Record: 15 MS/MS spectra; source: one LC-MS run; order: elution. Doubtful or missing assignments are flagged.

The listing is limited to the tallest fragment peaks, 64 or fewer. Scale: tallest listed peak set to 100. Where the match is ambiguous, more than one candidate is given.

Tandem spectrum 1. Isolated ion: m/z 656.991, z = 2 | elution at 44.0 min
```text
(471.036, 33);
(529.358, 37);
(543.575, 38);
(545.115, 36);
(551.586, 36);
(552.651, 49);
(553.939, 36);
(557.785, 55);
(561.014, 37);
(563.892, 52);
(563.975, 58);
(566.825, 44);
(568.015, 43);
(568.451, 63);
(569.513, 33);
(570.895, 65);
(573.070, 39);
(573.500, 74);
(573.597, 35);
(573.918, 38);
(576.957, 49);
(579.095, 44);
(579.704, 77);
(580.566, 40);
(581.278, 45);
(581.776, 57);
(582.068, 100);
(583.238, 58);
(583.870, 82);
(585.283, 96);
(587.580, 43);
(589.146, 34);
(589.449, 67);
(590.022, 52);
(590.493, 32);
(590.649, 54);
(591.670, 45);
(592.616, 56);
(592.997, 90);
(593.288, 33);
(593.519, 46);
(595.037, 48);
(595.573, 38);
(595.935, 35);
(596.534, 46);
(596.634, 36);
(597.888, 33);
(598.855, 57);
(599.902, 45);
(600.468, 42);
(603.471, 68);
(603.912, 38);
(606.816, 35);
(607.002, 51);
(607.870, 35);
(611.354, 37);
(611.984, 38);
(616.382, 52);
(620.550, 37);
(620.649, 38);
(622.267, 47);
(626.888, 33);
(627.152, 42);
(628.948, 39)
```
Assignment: unassigned

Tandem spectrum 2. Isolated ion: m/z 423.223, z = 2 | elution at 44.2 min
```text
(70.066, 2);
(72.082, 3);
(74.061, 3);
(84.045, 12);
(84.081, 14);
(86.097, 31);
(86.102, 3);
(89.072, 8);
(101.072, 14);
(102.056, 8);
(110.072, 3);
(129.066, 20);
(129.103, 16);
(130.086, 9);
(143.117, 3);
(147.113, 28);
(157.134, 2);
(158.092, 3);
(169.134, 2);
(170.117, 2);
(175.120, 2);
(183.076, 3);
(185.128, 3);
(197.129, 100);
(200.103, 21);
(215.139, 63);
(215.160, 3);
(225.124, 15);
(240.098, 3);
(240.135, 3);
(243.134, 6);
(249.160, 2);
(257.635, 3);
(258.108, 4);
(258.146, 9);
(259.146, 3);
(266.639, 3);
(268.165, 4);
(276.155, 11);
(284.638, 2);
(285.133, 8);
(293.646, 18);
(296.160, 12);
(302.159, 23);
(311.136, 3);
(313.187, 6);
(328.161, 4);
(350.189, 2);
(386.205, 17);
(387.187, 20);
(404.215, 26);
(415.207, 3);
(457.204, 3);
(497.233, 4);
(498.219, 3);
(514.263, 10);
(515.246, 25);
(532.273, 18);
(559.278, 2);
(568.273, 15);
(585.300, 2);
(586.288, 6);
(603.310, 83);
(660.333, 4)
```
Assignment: EIAQQEK
Reliability: near certain, 99%
Residues whose order the peaks leave open: E1-I2
Assigned peaks: imm E-18 (84.045) | imm K-17 (84.081) | imm L/I (86.097) | imm Q (101.072) | a1 (102.056) | y1-18 (129.103) | y1-17 (130.086) | y1 (147.113) | IA-28 internal (157.134) | IA internal (185.128) | AQ internal (200.103) | a2 (215.139) | b2-18 (225.124) | QE-18 internal (240.098) | b2 (243.134) | y4-18(2+) (257.635) | QE internal (258.108) | y2-18 (258.146) | y4(2+) (266.639) | y2 (276.155) | y5-17(2+) (293.646) | b3-18 (296.160) | y5(2+) (302.159) | IAQ internal (313.187) | AQQ internal (328.161) | y6-17(2+) (350.189) | y3-18 (386.205) | y3-17 (387.187) | y3 (404.215) | AQQE internal (457.204) | y4-18 (514.263) | y4-17 (515.246) | y4 (532.273) | y5-18 (585.300) | y5-17 (586.288) | y5 (603.310)

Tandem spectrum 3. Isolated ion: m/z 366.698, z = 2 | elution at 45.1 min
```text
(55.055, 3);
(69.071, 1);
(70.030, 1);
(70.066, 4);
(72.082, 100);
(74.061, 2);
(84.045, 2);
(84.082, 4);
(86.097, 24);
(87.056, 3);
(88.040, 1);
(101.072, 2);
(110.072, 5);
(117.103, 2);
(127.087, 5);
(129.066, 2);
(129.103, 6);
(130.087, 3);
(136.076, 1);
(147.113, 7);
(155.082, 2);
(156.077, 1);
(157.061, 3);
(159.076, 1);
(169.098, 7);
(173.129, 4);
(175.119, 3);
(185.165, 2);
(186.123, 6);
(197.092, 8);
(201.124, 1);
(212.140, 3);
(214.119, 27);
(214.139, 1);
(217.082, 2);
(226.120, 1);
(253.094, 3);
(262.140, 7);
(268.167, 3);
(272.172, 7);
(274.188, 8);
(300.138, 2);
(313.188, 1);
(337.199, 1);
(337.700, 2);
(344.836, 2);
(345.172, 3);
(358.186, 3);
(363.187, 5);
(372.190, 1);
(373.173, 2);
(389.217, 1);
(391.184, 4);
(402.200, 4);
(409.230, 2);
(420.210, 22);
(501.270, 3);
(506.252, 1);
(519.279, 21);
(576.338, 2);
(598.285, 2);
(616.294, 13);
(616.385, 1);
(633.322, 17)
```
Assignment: VNVGTDK
Reliability: near certain, 99%
Residues whose order the peaks leave open: none
Assigned peaks: imm V (72.082) | imm T (74.061) | imm K-17 (84.082) | imm N (87.056) | imm D (88.040) | y1-18 (129.103) | y1-17 (130.087) | y1 (147.113) | GT internal (159.076) | a2 (186.123) | b2-17 (197.092) | b2 (214.119) | TD internal (217.082) | y2 (262.140) | b3 (313.188) | precursor-17(2+) (358.186) | y3 (363.187) | NVGT internal (372.190) | VGTD internal (373.173) | y4-18 (402.200) | y4 (420.210) | y5-18 (501.270) | y5 (519.279) | y6-17 (616.294) | y6 (633.322)

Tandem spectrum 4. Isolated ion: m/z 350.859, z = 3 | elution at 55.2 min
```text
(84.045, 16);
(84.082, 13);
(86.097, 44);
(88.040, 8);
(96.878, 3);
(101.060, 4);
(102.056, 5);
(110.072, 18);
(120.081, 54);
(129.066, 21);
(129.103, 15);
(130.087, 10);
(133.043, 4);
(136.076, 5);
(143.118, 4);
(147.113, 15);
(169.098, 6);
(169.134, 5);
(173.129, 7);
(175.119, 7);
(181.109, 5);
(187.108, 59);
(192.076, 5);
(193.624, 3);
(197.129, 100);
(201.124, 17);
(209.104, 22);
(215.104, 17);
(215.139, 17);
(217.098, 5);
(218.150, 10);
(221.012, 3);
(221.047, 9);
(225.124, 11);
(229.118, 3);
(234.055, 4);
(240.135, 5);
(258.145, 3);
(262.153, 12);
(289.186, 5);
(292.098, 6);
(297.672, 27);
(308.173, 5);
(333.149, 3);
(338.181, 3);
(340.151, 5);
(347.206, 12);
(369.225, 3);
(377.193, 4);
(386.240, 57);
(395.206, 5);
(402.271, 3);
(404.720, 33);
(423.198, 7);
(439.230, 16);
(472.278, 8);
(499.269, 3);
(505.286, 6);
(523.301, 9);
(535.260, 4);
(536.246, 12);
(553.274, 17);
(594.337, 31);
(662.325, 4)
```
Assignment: EIDVAHPAAK
Reliability: near certain, 99%
Residues whose order the peaks leave open: E1-I2
Assigned peaks: imm E-18 (84.045) | imm K-17 (84.082) | imm L/I (86.097) | imm D (88.040) | a1 (102.056) | imm H (110.072) | y1-18 (129.103) | y1-17 (130.087) | y1 (147.113) | y4(2+) (193.624) | y2-17 (201.124) | a2 (215.139) | y2 (218.150) | b2-18 (225.124) | PAA internal (240.135) | y5(2+) (262.153) | y3 (289.186) | y6(2+) (297.672) | VAH internal (308.173) | b3-18 (340.151) | y7(2+) (347.206) | AHPA internal (377.193) | y4 (386.240) | y8(2+) (404.720) | DVAH internal (423.198) | y5 (523.301) | y6 (594.337)

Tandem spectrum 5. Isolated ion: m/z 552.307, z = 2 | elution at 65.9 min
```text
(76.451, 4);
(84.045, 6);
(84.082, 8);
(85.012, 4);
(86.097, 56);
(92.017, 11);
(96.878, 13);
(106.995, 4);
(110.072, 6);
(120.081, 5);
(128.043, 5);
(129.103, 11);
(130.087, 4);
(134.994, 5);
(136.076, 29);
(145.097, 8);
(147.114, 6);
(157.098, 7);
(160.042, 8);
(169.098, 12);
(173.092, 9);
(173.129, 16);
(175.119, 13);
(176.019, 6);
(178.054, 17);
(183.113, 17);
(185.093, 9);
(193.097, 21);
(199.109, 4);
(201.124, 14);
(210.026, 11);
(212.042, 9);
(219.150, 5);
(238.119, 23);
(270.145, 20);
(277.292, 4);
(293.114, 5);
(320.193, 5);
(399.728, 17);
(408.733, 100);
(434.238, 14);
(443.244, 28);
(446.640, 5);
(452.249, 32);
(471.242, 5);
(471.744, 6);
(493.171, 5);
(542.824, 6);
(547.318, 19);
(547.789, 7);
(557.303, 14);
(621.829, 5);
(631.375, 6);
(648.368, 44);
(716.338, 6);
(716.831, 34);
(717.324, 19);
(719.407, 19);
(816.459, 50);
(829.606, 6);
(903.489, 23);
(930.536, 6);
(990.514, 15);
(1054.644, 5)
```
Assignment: no confident match

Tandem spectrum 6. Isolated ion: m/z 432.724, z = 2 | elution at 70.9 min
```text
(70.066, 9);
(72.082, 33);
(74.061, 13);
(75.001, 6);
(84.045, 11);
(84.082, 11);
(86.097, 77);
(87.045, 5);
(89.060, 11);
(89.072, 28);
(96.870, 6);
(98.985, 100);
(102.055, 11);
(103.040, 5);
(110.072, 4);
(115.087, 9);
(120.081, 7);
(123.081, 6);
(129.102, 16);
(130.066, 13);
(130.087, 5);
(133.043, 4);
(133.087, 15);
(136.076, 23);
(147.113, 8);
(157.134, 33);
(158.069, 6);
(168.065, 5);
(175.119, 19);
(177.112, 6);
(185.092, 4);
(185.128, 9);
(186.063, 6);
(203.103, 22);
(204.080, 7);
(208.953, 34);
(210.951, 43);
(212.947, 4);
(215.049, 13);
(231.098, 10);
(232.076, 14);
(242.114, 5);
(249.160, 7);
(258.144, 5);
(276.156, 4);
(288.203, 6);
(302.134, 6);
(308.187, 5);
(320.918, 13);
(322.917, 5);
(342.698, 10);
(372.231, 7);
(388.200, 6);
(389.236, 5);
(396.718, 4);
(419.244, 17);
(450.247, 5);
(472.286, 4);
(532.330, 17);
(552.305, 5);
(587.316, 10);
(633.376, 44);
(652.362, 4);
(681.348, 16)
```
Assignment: AC(+57.02)TIMLR
Reliability: near certain, 99%
Residues whose order the peaks leave open: A1-C2
Assigned peaks: imm T (74.061) | imm L/I (86.097) | imm C(cam) (133.043) | y1 (175.119) | a2 (204.080) | b2 (232.076) | y2 (288.203) | y5-18(2+) (308.187) | y6-18(2+) (388.200) | y3 (419.244) | y4 (532.330) | y5 (633.376)

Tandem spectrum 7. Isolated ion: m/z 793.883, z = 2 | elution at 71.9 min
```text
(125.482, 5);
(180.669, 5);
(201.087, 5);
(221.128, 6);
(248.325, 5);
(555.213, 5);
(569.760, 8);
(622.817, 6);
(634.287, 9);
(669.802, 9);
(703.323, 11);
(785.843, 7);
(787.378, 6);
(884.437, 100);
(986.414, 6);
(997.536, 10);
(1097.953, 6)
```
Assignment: AESTSNIPPLDGEEK
Reliability: very likely, 90%
Residues whose order the peaks leave open: A1-E2, S3-N6, P9-K15
Assigned peaks: b2 (201.087) | b7 (703.323) | y7 (787.378) | y8 (884.437) | y9 (997.536)

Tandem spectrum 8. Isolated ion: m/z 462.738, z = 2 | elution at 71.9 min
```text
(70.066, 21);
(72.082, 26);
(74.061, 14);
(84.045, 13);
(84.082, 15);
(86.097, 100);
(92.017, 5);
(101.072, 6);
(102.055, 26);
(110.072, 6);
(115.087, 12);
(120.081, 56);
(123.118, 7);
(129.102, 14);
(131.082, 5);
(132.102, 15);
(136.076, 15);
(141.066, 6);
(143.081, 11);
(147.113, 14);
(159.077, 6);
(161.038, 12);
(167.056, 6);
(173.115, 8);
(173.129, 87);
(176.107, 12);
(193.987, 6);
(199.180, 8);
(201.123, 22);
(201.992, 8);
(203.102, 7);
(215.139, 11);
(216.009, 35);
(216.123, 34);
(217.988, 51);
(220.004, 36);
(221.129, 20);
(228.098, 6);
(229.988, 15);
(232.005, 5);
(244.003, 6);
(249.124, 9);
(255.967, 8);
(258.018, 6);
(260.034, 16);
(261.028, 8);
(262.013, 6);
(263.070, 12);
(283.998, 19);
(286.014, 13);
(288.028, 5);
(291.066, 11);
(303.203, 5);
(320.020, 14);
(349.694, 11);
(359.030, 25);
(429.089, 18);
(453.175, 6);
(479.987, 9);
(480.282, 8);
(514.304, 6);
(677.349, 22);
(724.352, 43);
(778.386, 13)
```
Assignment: SLDELGYK
Reliability: very likely, 90%
Residues whose order the peaks leave open: S1-L2, D3-E4, L5-Y7
Assigned peaks: imm E-18 (84.045) | imm K-17 (84.082) | imm L/I (86.097) | imm E (102.055) | y1-18 (129.102) | imm Y (136.076) | y1 (147.113) | a2 (173.129) | b2 (201.123) | y4 (480.282) | y6 (724.352)

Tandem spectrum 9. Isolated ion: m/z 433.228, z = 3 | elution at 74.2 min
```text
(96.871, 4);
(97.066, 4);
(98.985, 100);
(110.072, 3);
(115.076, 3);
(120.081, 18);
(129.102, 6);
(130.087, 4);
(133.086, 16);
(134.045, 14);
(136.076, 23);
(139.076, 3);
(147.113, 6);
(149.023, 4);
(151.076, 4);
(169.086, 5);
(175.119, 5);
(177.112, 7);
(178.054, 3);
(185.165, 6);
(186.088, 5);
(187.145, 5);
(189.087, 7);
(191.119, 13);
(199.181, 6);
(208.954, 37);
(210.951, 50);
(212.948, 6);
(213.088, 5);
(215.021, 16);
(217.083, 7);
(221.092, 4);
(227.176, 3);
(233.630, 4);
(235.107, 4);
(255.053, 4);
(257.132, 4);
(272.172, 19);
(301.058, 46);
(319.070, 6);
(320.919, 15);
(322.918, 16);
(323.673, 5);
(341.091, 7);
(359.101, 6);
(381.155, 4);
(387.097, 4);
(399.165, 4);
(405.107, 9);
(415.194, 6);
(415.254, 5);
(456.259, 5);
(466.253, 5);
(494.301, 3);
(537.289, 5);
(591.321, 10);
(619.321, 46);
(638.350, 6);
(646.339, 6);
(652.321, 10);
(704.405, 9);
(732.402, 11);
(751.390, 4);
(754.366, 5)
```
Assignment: ANFTIVDAPGHR
Reliability: very likely, 90%
Residues whose order the peaks leave open: A1-N2, F3-I5, P9-H11
Assigned peaks: imm H (110.072) | imm F (120.081) | y1 (175.119) | b2 (186.088) | y4(2+) (233.630) | y4 (466.253) | y5 (537.289) | y6 (652.321) | y7 (751.390)

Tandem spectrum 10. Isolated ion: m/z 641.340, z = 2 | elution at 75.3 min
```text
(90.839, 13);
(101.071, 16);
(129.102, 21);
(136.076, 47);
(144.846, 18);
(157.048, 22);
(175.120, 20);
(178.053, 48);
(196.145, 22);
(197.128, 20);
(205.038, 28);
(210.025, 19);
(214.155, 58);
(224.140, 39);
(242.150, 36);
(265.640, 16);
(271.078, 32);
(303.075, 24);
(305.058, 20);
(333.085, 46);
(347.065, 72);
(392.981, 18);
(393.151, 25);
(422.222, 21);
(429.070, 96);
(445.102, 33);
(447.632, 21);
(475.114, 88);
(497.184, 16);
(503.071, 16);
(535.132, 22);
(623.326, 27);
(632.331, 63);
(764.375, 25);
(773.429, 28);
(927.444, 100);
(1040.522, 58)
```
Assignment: QLIYNDISSTK
Reliability: near certain, 99%
Residues whose order the peaks leave open: Q1-L2, D6-I7, S8-K11
Assigned peaks: a1 (101.071) | y1-18 (129.102) | imm Y (136.076) | a2 (214.155) | b2-18 (224.140) | b2 (242.150) | y4 (422.222) | b5 (632.331) | y7 (764.375) | y8 (927.444) | y9 (1040.522)

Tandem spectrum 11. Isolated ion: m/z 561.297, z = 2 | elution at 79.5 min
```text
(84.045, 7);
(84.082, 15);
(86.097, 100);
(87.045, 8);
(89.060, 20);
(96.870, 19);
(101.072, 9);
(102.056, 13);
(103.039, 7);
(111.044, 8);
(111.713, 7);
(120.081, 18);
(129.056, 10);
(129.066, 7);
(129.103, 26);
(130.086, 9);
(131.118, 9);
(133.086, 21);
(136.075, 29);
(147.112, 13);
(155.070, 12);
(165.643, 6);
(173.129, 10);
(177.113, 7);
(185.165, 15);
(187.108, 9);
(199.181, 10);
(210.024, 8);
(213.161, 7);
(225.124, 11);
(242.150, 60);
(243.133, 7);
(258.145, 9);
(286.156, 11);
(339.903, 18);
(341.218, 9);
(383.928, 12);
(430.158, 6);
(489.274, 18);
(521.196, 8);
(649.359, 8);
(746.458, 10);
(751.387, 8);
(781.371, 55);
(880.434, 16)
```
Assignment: LQVPFESSSK
Reliability: toss-up, 55%
Assigned peaks: imm E-18 (84.045) | imm K-17 (84.082) | imm L/I (86.097) | imm Q (101.072) | imm E (102.056) | imm F (120.081) | y1-18 (129.103) | y1-17 (130.086) | y1 (147.112) | b2-17 (225.124) | b2 (242.150) | b3 (341.218) | y7 (781.371) | y8 (880.434)

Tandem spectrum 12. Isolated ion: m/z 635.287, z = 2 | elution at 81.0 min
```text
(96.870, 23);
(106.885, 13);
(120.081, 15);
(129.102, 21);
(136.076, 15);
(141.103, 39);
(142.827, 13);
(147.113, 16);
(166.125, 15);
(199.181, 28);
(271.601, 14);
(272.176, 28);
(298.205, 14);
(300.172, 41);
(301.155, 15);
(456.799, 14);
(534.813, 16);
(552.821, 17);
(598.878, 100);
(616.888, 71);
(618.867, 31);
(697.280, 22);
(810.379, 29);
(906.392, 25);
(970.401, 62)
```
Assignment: LWC(+57.02)LDSM(+15.99)SNK
Reliability: very likely, 90%
Residues whose order the peaks leave open: L1-W2, D5-N9
Assigned peaks: y1-18 (129.102) | y1 (147.113) | a2 (272.176) | b2 (300.172) | y6 (697.280) | y7 (810.379) | y8 (970.401)

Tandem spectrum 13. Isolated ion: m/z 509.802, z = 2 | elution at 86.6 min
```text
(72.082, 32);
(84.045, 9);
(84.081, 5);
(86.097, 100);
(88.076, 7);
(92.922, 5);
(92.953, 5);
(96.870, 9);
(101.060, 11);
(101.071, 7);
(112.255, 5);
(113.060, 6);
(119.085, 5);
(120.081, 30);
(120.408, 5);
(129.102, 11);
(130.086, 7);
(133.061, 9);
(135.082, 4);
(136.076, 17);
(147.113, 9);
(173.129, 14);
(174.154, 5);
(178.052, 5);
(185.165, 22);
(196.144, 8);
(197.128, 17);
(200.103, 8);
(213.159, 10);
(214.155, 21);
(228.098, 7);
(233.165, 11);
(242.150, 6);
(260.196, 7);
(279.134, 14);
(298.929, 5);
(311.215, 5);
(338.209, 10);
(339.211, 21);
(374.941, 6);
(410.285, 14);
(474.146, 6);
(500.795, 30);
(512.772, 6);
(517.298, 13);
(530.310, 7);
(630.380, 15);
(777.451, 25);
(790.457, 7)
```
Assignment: QIFIEQLK
Reliability: near certain, 99%
Residues whose order the peaks leave open: Q1-I2, E5-Q6
Assigned peaks: imm E-18 (84.045) | imm K-17 (84.081) | imm L/I (86.097) | a1 (101.071) | imm F (120.081) | y1-18 (129.102) | y1-17 (130.086) | y1 (147.113) | a2 (214.155) | b2 (242.150) | y2 (260.196) | precursor-18(2+) (500.795) | y4 (517.298) | y5 (630.380) | y6 (777.451)

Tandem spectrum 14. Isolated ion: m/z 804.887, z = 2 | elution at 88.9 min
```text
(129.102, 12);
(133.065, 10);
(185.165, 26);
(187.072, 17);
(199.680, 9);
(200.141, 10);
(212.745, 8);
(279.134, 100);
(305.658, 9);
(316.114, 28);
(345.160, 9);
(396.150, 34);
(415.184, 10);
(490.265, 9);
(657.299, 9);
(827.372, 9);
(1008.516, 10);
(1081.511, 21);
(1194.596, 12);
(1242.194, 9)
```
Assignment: DAEVLNC(+57.02)MTTVVEK
Reliability: very likely, 90%
Residues whose order the peaks leave open: D1-A2, N6-K14
Assigned peaks: y1-18 (129.102) | b2 (187.072) | b3 (316.114) | b4 (415.184) | y9 (1081.511) | y10 (1194.596)

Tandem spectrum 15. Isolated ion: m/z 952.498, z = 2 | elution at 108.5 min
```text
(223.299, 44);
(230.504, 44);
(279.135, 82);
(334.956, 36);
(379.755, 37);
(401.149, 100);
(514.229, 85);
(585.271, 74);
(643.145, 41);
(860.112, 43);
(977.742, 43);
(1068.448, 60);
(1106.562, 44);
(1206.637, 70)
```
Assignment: (-17.03)-QAAM(+15.99)IALSM(+15.99)ILIQQTEK
Reliability: very likely, 90%
Residues whose order the peaks leave open: Q1-M4, S8-K17
Assigned peaks: b4 (401.149) | b5 (514.229) | b6 (585.271) | y10 (1206.637)

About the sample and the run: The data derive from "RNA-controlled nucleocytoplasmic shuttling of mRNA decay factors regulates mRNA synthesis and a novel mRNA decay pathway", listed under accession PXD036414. organism=Saccharomyces cerevisiae. FLAG-tagged Xrn1 interactome affinity purified from yeast, separated by SDS-PAGE, in-gel trypsin digestion, LC-MS/MS on Q Exactive. Conditions of this sample: treatment: anti-FLAG pull-down (bait Xrn1-FLAG); extract: SDS-PAGE in-gel tryptic digest. The digest was prepared with trypsin. Recorded with HCD fragmentation (instrument: Q Exactive).